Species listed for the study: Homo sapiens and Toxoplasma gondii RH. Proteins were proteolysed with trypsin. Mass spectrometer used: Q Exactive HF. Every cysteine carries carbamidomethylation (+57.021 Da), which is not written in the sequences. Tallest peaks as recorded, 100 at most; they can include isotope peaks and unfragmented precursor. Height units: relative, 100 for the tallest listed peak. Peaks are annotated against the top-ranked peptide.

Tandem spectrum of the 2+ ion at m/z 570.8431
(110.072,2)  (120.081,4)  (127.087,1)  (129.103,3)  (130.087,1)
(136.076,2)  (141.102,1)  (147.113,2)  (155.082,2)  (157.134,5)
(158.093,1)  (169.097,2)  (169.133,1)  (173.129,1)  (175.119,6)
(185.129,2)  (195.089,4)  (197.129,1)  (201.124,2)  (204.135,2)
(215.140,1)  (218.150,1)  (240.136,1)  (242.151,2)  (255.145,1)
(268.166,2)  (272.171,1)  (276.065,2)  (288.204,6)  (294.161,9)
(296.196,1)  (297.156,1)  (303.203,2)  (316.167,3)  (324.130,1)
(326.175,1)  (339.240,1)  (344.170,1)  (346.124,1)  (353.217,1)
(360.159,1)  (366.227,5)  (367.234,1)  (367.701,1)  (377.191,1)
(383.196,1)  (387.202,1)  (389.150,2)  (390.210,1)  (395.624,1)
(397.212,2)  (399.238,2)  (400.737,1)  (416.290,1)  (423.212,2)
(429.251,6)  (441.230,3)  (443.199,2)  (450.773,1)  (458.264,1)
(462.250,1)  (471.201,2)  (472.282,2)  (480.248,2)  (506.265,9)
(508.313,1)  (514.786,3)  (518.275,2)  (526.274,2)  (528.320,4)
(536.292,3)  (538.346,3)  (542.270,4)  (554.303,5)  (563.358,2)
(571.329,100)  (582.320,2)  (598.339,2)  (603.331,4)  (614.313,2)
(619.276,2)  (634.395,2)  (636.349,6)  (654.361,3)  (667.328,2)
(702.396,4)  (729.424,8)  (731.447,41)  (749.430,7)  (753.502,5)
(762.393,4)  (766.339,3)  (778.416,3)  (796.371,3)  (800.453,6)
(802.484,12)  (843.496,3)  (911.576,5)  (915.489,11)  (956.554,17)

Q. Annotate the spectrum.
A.
y1 147.113
y2 204.135
y3 303.203
y4 416.290
y5 563.358
y6 634.395
y7 731.447
y7^2 366.227
y8 802.484
y10 956.554
b2 185.129
b3 242.151
y1-18 129.103
y1-17 130.087
a2 157.134
internal-APA 240.136
internal-LGP 268.166
internal-PAF 316.167
internal-APAF 387.202
internal-PAFL 429.251
internal-PAFLV 528.320
imm F 120.081

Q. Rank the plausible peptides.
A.
1. ALGPAPAFLVGK (99%)

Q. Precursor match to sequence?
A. Calculated m/z: 570.8424; error: +1.2 ppm.